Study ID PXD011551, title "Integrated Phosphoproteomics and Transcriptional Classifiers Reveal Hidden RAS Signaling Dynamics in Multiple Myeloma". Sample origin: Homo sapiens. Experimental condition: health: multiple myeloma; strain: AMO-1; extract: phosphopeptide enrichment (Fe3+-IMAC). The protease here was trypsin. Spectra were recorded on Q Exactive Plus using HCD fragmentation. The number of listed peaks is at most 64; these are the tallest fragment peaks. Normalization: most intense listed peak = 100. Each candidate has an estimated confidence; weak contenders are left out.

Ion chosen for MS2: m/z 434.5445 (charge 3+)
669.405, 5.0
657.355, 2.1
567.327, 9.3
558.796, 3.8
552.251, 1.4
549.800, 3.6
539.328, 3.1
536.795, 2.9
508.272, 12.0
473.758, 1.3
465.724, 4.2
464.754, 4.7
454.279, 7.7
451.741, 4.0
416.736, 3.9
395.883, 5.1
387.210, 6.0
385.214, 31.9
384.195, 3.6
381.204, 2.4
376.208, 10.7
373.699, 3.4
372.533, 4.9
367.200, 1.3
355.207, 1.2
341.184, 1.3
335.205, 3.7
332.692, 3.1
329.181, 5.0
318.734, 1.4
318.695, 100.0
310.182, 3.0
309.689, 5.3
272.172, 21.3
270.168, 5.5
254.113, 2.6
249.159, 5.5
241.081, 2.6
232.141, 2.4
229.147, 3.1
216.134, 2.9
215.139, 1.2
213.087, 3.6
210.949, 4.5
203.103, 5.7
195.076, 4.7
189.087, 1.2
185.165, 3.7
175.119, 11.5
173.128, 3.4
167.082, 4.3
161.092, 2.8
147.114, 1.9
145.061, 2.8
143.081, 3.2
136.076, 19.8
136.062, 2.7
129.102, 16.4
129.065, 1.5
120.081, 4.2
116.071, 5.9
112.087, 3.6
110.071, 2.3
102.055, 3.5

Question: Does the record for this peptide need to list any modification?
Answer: Yes, it has phosphorylation on T8.

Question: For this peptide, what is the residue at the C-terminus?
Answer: R = arginine.

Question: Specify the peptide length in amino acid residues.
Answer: The peptide has 10 residues.

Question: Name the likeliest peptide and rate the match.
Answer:
1. EELYSKVT[Phospho]PR (high, 95%)

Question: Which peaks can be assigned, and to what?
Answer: a1 (102.055) | immonium R-NH3 (112.087) | immonium Y (136.076) | y1 (175.119) | b2-H2O (241.081) | y2 (272.172) | y6-H3PO4²⁺ (335.205) | y3-H3PO4 (355.207) | y6²⁺ (384.195) | y7-H3PO4²⁺ (416.736) | y4-H3PO4 (454.279) | y7²⁺ (465.724) | y4 (552.251) | y6-H3PO4 (669.405)

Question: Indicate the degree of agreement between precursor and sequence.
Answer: The theoretical value, m/z 434.5428, yields a relative error of +4.0 ppm.